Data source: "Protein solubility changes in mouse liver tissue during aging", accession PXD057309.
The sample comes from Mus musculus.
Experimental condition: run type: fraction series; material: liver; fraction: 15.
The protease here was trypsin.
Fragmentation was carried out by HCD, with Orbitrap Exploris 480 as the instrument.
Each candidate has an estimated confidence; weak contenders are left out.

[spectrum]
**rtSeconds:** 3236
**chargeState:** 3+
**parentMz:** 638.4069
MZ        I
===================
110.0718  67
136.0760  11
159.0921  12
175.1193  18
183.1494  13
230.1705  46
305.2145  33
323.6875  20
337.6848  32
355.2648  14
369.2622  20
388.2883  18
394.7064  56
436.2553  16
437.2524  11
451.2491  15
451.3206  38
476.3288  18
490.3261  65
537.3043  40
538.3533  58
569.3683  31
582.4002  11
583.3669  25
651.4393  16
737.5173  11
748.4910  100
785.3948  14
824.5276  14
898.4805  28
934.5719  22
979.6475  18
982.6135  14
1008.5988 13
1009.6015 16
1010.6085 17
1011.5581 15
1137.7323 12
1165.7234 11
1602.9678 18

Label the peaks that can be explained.
451.3206 is y1 +K(tmtpro), 538.3533 is y2 +S, 651.4393 is y3 +L, 748.4910 is y4 +P, 934.5719 is y5 +W, 737.5173 is b1 +(tmtpro)-K(tmtpro), 369.2622 is b1²⁺, 979.6475 is b3 +LE, 490.3261 is b3²⁺, 1165.7234 is b4 +W, 583.3669 is b4²⁺, 1137.7323 is a4, 159.0921 is immonium W, 305.2145 is tag ion

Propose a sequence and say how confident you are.
#1 (tmtpro)-K(tmtpro)LEWPLSK(tmtpro): 99%

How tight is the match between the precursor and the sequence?
The theoretical value, m/z 638.4062, yields a relative error of +1.1 ppm.